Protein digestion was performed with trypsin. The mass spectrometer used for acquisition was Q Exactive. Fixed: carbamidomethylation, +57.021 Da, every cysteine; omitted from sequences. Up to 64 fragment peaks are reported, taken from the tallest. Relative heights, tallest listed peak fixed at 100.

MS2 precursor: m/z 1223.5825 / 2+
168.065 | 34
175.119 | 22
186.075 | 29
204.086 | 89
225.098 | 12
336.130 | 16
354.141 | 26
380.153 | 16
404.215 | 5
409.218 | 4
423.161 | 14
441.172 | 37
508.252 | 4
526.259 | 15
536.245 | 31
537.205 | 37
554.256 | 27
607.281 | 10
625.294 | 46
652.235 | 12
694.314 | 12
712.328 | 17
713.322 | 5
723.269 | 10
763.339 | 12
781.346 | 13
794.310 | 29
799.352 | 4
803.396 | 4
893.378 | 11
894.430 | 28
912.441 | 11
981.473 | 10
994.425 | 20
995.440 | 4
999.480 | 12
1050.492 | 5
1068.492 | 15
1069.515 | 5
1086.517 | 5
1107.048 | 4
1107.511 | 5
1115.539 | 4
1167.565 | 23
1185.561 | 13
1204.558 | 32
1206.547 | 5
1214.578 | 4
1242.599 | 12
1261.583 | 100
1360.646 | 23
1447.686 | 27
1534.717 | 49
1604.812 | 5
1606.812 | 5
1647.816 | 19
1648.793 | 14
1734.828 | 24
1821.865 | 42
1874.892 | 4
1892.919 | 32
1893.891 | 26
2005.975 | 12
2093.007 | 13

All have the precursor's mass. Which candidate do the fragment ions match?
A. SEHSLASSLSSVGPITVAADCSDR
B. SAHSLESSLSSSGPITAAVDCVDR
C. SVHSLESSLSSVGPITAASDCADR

A fits best.

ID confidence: 99%
Peak labels: 175.12 -> y1 | 225.10 -> int(HS) | 336.13 -> b3-H2O | 354.14 -> b3 | 409.22 -> int(HSLA) | 423.16 -> b4-H2O | 441.17 -> b4 | 526.26 -> a5 | 536.25 -> b5-H2O | 537.21 -> y4 | 554.26 -> b5 | 607.28 -> b6-H2O | 625.29 -> b6 | 652.24 -> y5 | 694.31 -> b7-H2O | 712.33 -> b7 | 723.27 -> y6 | 781.35 -> b8-H2O | 794.31 -> y7 | 799.35 -> b8 | 893.38 -> y8 | 894.43 -> b9-H2O | 912.44 -> b9 | 981.47 -> b10-H2O | 994.43 -> y9 | 999.48 -> b10 | 1068.49 -> b11-H2O | 1086.52 -> b11 | 1107.51 -> y10 | 1115.54 -> y22++ | 1167.57 -> b12-H2O | 1185.56 -> b12 | 1204.56 -> y11 | 1214.58 -> parent-H2O++ | 1242.60 -> b13 | 1261.58 -> y12 | 1360.65 -> y13 | 1447.69 -> y14 | 1534.72 -> y15 | 1647.82 -> y16 | 1734.83 -> y17 | 1821.87 -> y18 | 1874.89 -> y19-H2O | 1892.92 -> y19 | 2005.98 -> y20 | 2093.01 -> y21